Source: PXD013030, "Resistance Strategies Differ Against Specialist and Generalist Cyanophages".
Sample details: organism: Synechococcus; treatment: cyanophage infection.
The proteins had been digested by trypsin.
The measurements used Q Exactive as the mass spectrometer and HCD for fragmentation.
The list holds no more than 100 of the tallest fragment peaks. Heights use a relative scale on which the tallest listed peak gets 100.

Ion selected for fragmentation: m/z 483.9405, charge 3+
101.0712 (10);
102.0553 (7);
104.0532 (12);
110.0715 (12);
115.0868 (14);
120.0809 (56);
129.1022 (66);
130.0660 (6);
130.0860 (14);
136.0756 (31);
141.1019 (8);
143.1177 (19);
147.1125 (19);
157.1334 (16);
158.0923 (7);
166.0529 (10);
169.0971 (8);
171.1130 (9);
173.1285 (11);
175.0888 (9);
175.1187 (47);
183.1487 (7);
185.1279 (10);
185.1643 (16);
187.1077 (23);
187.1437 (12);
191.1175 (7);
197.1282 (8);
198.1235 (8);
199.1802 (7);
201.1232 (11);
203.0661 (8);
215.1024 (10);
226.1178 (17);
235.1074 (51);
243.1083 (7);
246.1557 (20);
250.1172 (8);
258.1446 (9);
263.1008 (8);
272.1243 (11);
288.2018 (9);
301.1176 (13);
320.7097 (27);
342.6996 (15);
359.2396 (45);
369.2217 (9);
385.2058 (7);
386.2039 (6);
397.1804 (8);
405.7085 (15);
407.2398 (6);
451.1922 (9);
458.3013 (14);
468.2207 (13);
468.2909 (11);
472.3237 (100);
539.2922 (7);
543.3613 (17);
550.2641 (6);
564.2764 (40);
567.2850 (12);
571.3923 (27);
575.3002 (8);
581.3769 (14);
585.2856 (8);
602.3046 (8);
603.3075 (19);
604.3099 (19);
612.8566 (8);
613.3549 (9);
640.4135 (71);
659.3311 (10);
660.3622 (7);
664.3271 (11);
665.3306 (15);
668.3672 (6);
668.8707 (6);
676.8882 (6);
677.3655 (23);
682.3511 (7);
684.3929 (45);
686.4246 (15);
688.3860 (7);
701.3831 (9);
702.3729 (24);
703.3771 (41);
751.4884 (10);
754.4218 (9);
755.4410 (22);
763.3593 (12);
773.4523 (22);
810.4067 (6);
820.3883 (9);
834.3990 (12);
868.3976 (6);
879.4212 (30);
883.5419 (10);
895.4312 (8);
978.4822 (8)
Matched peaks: 175.1187 [y1]; 246.1557 [y2]; 359.2396 [y3]; 472.3237 [y4]; 571.3923 [y5]; 686.4246 [y6]; 773.4523 [y7]; 564.2764 [b6]; 677.3655 [b7]; 879.4212 [b9]; 978.4822 [b10]; 158.0923 [y1-NH3]; 755.4410 [y7-H2O]; 258.1446 [internal GIS]; 136.0756 [imm(Y)]
Peptide call: KYGSAGISDVLIAR
Confidence: confident
Mass error: +0.6 ppm; Matched intensity: 28%; Bonds covered: 8 of 13; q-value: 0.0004